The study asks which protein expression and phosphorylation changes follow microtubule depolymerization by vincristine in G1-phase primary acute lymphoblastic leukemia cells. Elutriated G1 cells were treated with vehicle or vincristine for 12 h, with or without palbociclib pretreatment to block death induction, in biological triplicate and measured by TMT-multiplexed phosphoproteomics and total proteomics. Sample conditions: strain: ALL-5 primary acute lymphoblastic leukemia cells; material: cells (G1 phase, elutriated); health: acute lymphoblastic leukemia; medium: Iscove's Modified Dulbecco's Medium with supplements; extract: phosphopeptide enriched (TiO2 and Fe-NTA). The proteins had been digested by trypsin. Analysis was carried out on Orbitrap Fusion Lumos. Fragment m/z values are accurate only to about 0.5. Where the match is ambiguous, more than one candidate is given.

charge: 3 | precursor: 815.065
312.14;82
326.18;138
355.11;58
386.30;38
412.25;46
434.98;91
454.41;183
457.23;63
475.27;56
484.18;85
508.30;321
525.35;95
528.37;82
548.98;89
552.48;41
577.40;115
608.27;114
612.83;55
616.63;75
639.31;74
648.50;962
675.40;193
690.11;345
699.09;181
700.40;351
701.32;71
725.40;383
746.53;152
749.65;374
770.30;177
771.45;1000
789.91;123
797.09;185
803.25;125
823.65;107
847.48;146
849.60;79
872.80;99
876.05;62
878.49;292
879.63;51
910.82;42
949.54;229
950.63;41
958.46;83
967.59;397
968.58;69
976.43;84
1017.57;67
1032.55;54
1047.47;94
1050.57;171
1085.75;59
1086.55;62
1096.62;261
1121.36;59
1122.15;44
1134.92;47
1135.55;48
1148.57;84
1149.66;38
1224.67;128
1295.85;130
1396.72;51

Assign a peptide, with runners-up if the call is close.
#1 [TMT6plex]-QVAGDAPVEQATAETAS[Phospho]PVHR, probability 0.99

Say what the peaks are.
312.14 [y2], 434.98 [b7++], 457.23 [b2], 475.27 [y9-H3PO4++], 508.30 [y4], 528.37 [b3], 548.98 [b9++], 577.40 [y5-H3PO4], 612.83 [b10++], 648.50 [b11++], 675.40 [y5], 690.11 [b12-H2O++ or y13-H3PO4++], 699.09 [b12++], 700.40 [b5], 701.32 [b5 M+1], 725.40 [b13-H2O++], 771.45 [b6], 789.91 [b14-H2O++], 823.65 [y16-H3PO4++], 847.48 [y7], 849.60 [b15++], 872.80 [y16++], 876.05 [b16-H2O++], 878.49 [y8-H3PO4], 879.63 [y8-H3PO4 M+1], 949.54 [y9-H3PO4 or b8-H2O], 958.46 [y18++ or y8-H2O], 967.59 [b8], 976.43 [y8], 1047.47 [y9], 1050.57 [y10-H3PO4], 1086.55 [b20-H3PO4++], 1096.62 [b9], 1148.57 [y10], 1149.66 [y10 M+1], 1224.67 [b10], 1295.85 [b11], 1396.72 [b12]

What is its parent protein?
Ras-responsive element-binding protein 1 (RREB1, Q92766), residues 1304 to 1324.